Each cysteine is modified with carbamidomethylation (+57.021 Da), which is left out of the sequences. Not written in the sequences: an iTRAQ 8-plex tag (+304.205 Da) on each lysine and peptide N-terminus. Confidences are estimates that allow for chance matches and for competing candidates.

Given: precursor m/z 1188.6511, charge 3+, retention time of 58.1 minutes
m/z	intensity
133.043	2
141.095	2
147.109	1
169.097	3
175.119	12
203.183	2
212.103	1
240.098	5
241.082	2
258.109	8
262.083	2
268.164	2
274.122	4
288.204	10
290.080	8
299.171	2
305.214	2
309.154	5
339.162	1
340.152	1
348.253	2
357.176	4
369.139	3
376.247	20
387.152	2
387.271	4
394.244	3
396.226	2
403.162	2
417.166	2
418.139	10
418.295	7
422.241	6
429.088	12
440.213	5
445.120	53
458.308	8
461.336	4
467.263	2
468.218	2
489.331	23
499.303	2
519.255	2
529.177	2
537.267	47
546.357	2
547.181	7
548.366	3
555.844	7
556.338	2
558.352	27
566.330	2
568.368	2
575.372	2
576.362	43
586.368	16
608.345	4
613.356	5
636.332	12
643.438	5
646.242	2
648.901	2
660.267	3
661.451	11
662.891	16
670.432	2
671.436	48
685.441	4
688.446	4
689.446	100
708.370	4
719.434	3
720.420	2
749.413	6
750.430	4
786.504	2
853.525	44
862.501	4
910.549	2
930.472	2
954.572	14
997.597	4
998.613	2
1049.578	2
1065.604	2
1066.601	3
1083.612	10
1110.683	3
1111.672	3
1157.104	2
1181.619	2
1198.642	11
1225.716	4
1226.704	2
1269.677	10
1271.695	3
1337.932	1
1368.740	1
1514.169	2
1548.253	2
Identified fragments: 133.043 = immonium C(cam), 169.097 = internal PA, 175.119 = y(1), 212.103 = internal PN, 240.098 = internal EQ-18, 258.109 = internal EQ, 262.083 = internal CE-28, 268.164 = internal PAV, 274.122 = internal LC, 288.204 = y(2), 290.080 = internal CE, 299.171 = internal AVQ, 305.214 = tag ion, 309.154 = internal PPN, 339.162 = internal QEV-18, 348.253 = a(1), 357.176 = internal QEV, 369.139 = internal EQE-18, 376.247 = b(1), 387.152 = internal EQE, 387.271 = y(3), 396.226 = internal PAVQ, 403.162 = internal LCE, 417.166 = internal ADET, 418.139 = internal CEQ, 422.241 = internal IPPN, 440.213 = internal PNID, 458.308 = y(4), 461.336 = a(2), 467.263 = internal PAVQA, 489.331 = b(2), 537.267 = internal PPNID, 547.181 = internal CEQE, 548.366 = a(3), 558.352 = b(3)-18, 566.330 = internal PAVQAV, 576.362 = b(3), 586.368 = y(5), 636.332 = internal PPNIDV, 661.451 = a(4), 671.436 = b(4)-18, 685.441 = y(6), 689.446 = b(4), 786.504 = b(5), 853.525 = y(8), 954.572 = y(9), 997.597 = b(7), 998.613 = b(7) 13C, 1065.604 = y(10)-18, 1066.601 = y(10)-17, 1083.612 = y(10), 1110.683 = b(8), 1111.672 = b(8) 13C, 1181.619 = y(11)-17, 1198.642 = y(11), 1225.716 = b(9), 1226.704 = b(9) 13C, 1269.677 = y(12), 1368.740 = y(13)
Suggested sequence: ALSIPPNIDVLLCEQEVVADETPAVQAVLR
Confidence in the match: 0.99
Alternative assignments: none close
Chemical formula: C150[13C]7H263N40[15N]O50S
Neutral mass: 3562.931 Da
Order taken from the database: P6-N7, V10-V17, P23-A24

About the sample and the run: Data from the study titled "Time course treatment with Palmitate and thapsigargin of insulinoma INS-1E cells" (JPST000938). Sample origin: Rattus rattus. Recorded for this sample: material: INS-1E insulinoma cells; strain: INS-1E. Cleavage enzyme: trypsin. Acquisition details: instrument LTQ Orbitrap Velos, fragmentation HCD.